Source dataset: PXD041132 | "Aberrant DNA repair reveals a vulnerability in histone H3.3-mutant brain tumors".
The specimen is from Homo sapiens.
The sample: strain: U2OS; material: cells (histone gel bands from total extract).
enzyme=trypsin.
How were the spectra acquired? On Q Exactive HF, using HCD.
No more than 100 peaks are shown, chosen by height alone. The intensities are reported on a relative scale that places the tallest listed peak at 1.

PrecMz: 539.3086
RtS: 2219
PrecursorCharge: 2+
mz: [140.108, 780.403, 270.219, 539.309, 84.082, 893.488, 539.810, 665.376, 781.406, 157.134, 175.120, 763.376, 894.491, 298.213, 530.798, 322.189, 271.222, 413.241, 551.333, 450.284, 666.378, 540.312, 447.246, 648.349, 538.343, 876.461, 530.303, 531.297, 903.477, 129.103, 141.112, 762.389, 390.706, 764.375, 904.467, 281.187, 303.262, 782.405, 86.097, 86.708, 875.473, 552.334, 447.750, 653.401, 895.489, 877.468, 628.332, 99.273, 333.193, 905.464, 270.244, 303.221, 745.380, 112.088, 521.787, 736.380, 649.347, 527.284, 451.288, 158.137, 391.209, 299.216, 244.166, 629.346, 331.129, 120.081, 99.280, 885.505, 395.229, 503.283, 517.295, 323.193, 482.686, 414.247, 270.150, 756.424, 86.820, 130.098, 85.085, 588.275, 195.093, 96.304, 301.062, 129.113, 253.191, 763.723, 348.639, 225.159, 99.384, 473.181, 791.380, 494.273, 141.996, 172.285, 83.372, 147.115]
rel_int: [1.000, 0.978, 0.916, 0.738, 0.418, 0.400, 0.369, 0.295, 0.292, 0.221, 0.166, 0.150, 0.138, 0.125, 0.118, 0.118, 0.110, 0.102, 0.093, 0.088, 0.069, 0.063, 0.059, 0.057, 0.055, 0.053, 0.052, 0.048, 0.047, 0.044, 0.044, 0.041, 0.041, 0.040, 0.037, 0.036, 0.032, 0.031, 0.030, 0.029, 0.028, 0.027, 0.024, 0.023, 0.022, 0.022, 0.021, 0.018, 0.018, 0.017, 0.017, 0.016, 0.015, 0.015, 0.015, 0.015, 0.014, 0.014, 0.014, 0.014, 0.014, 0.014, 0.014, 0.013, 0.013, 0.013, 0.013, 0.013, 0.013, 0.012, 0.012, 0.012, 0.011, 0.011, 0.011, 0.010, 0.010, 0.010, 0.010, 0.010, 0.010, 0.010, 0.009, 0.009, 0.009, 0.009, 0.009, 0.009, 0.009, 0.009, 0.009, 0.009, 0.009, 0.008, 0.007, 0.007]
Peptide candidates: {"K[Propionyl]LDNTKFR": 0.75, "[Propionyl]-KLDNTKFR": 0.15}
Localization is not certain.
Species: Homo sapiens
Neutral mass: 1076.603 Da
Annotated peaks, taking the likeliest candidate:
immonium K-NH3 84.082
immonium K-NH3 M+1 85.085
immonium L/I 86.097
immonium R-NH3 112.088
immonium F 120.081
immonium R 129.113
a(1) 157.134
a(1) M+1 158.137
y(1) 175.120
a(2) 270.219
a(2) M+1 271.222
b(2)-NH3 281.187
b(2) 298.213
b(2) M+1 299.216
y(2) 322.189
y(2) M+1 323.193
internal DNT 331.129
y(5)^2+ 333.193
y(6)^2+ 390.706
y(6)^2+ M+1 391.209
b(3)-H2O 395.229
b(3) 413.241
b(3) M+1 414.247
y(7)^2+ 447.246
y(7)^2+ M+1 447.750
y(3) 450.284
y(3) M+1 451.288
b(4) 527.284
precursor-H2O^2+ 530.303
precursor-NH3^2+ 530.798
precursor-NH3^2+ M+1 531.297
precursor^2+ 539.309
precursor^2+ M+1 539.810
precursor^2+ M+2 540.312
y(4) 551.333
y(4) M+1 552.334
b(5) 628.332
y(5)-NH3 648.349
y(5)-NH3 M+1 649.347
y(5) 665.376
y(5) M+1 666.378
b(6) 756.424
y(6)-H2O 762.389
y(6)-NH3 763.376
y(6)-NH3 M+1 764.375
y(6) 780.403
y(6) M+1 781.406
y(6) M+2 782.405
y(7)-H2O 875.473
y(7)-NH3 876.461
y(7)-NH3 M+1 877.468
y(7) 893.488
y(7) M+1 894.491
y(7) M+2 895.489